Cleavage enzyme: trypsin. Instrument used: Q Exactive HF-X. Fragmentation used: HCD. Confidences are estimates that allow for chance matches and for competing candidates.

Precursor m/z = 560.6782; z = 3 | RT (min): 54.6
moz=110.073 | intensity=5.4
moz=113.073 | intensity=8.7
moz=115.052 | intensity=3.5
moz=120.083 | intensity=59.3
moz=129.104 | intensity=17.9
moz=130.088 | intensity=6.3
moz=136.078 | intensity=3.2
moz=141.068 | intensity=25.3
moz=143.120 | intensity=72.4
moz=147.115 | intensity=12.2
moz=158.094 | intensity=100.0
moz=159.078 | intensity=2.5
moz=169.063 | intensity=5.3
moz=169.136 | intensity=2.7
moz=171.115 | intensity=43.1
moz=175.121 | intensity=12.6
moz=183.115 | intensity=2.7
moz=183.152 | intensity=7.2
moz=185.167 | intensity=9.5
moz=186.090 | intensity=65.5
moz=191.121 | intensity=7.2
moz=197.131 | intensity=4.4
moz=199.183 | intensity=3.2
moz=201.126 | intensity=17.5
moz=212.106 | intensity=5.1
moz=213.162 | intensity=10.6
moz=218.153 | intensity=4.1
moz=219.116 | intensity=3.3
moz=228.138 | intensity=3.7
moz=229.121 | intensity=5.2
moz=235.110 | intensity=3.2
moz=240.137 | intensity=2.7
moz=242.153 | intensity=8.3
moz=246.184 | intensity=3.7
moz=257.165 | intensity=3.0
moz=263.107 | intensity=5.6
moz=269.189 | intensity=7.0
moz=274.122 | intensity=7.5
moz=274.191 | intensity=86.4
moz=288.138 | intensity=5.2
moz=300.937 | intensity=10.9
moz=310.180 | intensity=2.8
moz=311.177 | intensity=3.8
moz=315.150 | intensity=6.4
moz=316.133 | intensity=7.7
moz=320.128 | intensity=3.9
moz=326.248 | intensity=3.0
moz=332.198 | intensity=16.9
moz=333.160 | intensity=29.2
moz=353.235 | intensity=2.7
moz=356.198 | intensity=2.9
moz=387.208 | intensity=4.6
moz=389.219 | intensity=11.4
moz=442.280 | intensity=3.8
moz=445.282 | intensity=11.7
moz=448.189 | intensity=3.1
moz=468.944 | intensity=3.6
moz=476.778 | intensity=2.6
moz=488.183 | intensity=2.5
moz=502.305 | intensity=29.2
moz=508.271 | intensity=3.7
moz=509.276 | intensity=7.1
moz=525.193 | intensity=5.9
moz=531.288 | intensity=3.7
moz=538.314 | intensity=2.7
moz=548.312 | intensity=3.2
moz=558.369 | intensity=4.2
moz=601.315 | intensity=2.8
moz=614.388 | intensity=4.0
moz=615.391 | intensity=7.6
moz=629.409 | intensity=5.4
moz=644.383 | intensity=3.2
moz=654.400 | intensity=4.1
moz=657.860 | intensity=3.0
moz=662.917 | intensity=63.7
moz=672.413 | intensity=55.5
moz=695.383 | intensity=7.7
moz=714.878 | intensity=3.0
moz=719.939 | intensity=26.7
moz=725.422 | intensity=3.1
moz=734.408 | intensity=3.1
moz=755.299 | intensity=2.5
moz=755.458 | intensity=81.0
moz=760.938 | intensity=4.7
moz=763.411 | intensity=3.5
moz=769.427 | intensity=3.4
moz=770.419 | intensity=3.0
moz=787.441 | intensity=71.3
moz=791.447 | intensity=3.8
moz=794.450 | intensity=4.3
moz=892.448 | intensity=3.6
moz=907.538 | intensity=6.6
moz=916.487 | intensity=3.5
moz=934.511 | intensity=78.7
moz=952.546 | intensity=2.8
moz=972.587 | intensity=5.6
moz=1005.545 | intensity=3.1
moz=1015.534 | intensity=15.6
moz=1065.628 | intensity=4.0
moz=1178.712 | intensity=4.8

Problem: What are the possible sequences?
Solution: AVANPVRPFVAIIGGAK
Chance of being right: 99%

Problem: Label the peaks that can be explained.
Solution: 147.115 = y1 +K, 218.153 = y2 +A, 332.198 = y4 +GG, 445.282 = y5 +I, 558.369 = y6 +I, 629.409 = y7 +A, 614.388 = y12++, 662.917 = y13++ +P, 719.939 = y14++ +N, 755.458 = y15++ +A, 171.115 = b2 +AV, 242.153 = b3 +A, 356.198 = b4 +N, 952.546 = b9, 476.778 = b9++, 129.104 = y1-H2O, 130.088 = y1-NH3, 201.126 = y2-NH3, 257.165 = y3-H2O, 654.400 = y13-NH3++, 143.120 = a2, 186.090 = internal-GGA, 228.138 = internal-IGG, 311.177 = internal-NPV, 353.235 = internal-PVR, 120.083 = imm. F

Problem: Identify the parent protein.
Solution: Phosphoglycerate kinase (pgk, A0AB35G0F9, Leuconostoc gelidum), residues 192 to 208 (not unique: other genes encoding it, 1).

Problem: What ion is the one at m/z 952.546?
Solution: The annotation at m/z 952.546 is b9, which stands for the first 9 residues (AVANPVRPF), charge 1+.

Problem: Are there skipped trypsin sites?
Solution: The peptide contains none.

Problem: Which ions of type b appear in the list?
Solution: b2, b3, b4 and b9.